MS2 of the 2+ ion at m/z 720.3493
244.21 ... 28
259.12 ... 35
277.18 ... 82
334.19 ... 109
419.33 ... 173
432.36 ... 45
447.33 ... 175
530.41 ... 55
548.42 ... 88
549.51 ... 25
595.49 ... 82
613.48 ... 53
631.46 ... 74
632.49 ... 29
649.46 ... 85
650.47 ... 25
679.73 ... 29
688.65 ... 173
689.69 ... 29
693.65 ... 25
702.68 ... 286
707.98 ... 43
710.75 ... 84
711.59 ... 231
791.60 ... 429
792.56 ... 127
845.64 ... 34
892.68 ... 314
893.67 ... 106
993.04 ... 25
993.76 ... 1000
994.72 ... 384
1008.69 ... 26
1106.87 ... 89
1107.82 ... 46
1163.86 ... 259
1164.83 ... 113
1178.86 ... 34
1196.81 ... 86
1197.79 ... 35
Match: M(ox)EGITTPVYGMPK (prob. 99%)
Modifications: oxidation on M1
Formula: C63H102N14O20S2
Calculated mass: 1438.6836 Da
Precursor mass error: +0.3 ppm
Explained intensity: 86%
Peak identities:
* 993.76 = y9
* 791.60 = y7
* 994.72 = y9 13C
* 892.68 = y8
* 1163.86 = y11
* 711.59 = parent-H2O++
* 447.33 = b4
* 419.33 = a4
* 792.56 = y7 13C
* 1164.83 = y11 13C
* 334.19 = b3
* 893.67 = y8 13C
* 1106.87 = y10
* 548.42 = b5
* 1196.81 = b11
* 649.46 = b6
* 595.49 = y5
* 277.18 = b2
* 631.46 = b6-H2O
* 530.41 = b5-H2O
* 1107.82 = y10 13C
* 432.36 = y4
* 259.12 = b2-H2O
* 1197.79 = b11 13C
* 845.64 = b8
* 1178.86 = b11-H2O
* 632.49 = b6-H2O 13C
* 244.21 = y2
* 1008.69 = b9
* 549.51 = b5 13C
* 650.47 = b6 13C

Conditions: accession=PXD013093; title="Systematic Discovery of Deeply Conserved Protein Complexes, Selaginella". organism=Selaginella moellendorffii. Conditions of this sample: run type: fraction series; material: green tissue; extract: native protein extract, size exclusion chromatography; fraction: SEC fraction 23. Enzymatic digestion was performed using trypsin. What were the spectra measured on? Orbitrap Fusion Lumos. MS2 resolution: low (0.5 m/z tolerance).